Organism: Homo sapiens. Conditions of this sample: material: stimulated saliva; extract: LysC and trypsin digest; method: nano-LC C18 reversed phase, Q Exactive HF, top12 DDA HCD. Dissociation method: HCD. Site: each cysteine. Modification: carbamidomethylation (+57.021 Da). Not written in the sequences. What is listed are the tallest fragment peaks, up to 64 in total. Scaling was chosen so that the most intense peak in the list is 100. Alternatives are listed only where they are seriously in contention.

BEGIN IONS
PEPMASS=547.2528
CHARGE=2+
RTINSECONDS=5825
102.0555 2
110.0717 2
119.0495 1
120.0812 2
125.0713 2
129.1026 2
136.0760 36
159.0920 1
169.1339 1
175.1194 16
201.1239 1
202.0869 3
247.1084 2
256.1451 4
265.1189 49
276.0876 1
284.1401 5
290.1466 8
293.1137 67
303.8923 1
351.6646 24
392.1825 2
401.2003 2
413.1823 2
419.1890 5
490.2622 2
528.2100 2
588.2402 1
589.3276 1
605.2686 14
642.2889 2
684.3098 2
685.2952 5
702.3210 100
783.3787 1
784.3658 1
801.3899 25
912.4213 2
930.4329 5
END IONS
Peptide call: YEVPWEDR
Probability: 99%
PTMs: none
Matched intensity: 94%
Residues the ladder does not order: none
Fragment assignments:
mz,ion
175.12,y1
290.15,y2
419.19,y3
605.27,y4
702.32,y5
351.66,y5^2+
801.39,y6
401.20,y6^2+
930.43,y7
293.11,b2
392.18,b3
588.24,y4-17
684.31,y5-18
685.30,y5-17
783.38,y6-18
784.37,y6-17
912.42,y7-18
265.12,a2
256.15,internal-PW-28
284.14,internal-PW
413.18,internal-PWE
528.21,internal-PWED
102.06,Imm-E
136.08,Imm-Y
159.09,Imm-W